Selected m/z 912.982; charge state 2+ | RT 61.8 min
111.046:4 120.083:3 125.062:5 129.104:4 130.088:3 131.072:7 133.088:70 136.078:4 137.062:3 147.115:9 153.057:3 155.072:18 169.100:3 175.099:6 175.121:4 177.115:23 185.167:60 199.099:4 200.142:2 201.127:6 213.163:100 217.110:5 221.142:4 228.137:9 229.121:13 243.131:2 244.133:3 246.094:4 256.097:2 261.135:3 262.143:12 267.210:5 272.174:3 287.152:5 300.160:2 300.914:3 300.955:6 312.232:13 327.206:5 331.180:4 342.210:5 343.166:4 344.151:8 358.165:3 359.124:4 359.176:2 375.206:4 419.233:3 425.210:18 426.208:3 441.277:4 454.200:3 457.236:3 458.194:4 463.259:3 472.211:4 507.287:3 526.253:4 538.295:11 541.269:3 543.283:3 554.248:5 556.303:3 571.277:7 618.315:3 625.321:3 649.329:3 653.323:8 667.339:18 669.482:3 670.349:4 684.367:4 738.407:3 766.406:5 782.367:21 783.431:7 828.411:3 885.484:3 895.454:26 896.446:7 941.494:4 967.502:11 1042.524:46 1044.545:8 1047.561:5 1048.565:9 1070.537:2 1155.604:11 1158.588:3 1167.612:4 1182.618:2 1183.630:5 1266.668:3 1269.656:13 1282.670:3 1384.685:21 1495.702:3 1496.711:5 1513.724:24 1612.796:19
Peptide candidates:
  VLVEDNLFLDELYDK, 0.99
Modifications: none
Calculated mass: 1823.9193 Da
Intensity explained: 62%
Bonds covered: 13 of 14
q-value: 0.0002
Species: Brochothrix thermosphacta
Observed mass: 1823.949 Da
Fragment assignments:
mz,ion
213.163,b2
185.167,a2
1042.524,y8
895.454,y7
1513.724,y12
782.367,y6
1384.685,y11
1612.796,y13
425.210,y3
667.339,y5
312.232,b3
229.121,int(VE)
1269.656,y10
262.143,y2
1155.604,y9
538.295,y4
147.115,y1
228.137,int(NL)
344.151,int(VED)
653.323,b6-NH3
783.431,b7
201.127,int(VE-CO)
342.210,int(LVE)
1496.711,y12-NH3
766.406,b7-NH3
441.277,b4
472.211,int(EDNL)
375.206,int(NLF)
129.104,y1-H2O
458.194,int(VEDN)
343.166,int(DNL)
670.349,b6
359.124,int(EDN)
136.078,immonium Y
457.236,int(LVED)
120.083,immonium F
556.303,b5
358.165,int(LDE)
244.133,y2-H2O
130.088,y1-NH3
649.329,y5-H2O
200.142,int(NL-CO)

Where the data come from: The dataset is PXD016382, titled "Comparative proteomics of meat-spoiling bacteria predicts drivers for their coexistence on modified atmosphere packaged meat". Conditions of this sample: material: bacterial cells; medium: meat simulation medium; time: exponential growth phase. Digestion was done with trypsin. Instrument: Q Exactive HF-X, HCD.